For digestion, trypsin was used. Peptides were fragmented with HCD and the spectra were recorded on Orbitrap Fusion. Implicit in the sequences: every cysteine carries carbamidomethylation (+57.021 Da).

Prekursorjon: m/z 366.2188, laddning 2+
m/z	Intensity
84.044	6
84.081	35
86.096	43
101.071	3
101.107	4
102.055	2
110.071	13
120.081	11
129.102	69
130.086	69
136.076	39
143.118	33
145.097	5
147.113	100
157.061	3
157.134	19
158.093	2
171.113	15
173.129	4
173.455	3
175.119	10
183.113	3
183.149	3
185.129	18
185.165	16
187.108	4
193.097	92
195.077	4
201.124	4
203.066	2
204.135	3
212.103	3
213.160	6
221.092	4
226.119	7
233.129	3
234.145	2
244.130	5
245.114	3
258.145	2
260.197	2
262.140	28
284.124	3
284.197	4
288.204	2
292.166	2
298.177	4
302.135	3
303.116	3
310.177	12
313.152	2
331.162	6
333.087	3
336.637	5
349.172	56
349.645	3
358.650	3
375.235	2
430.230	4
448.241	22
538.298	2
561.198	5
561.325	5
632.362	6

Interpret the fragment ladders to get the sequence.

For the precursor at m/z 366.2188 in charge state 2+, the neutral mass is 730.423 Da.

For the y series, read from the C-terminus and start from water plus a proton (19.018):
y1 147.113: +128.095 = K
y2 262.140: +115.027 = D
y3 349.172: +87.032 = S
y4 448.241: +99.069 = V
y5 561.325: +113.084 = L/I
y6 632.362: +71.037 = A
From the end of the y ladder to the whole peptide (MH+): 99.07 = V

b ladder from the N-terminus, baseline proton = 1.007:
b2 171.113: +170.106 = possibly A + V, or G + L/I (order not shown)
b3 284.197: +113.084 = L/I

The sequence assigned to this spectrum is VAIVSDK, and its computed mass is 730.423 Da. The steps do not tell L from I, so the letters chosen there are not shown by the ladders.

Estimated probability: 99%
Fragment matches: 84.08 -> imm(K-NH3), 86.10 -> imm(L/I), 101.11 -> imm(K), 129.10 -> y1-H2O, 130.09 -> y1-NH3, 143.12 -> a2, 147.11 -> y1, 157.13 -> internal AI-CO, 171.11 -> b2, 185.13 -> internal AI, 185.17 -> internal IV-CO, 187.11 -> internal VS, 203.07 -> internal SD, 213.16 -> internal IV, 244.13 -> y2-H2O, 245.11 -> y2-NH3, 262.14 -> y2, 284.12 -> internal VSD-H2O, 284.20 -> b3, 302.14 -> internal VSD, 331.16 -> y3-H2O, 349.17 -> y3, 430.23 -> y4-H2O, 448.24 -> y4, 561.33 -> y5, 632.36 -> y6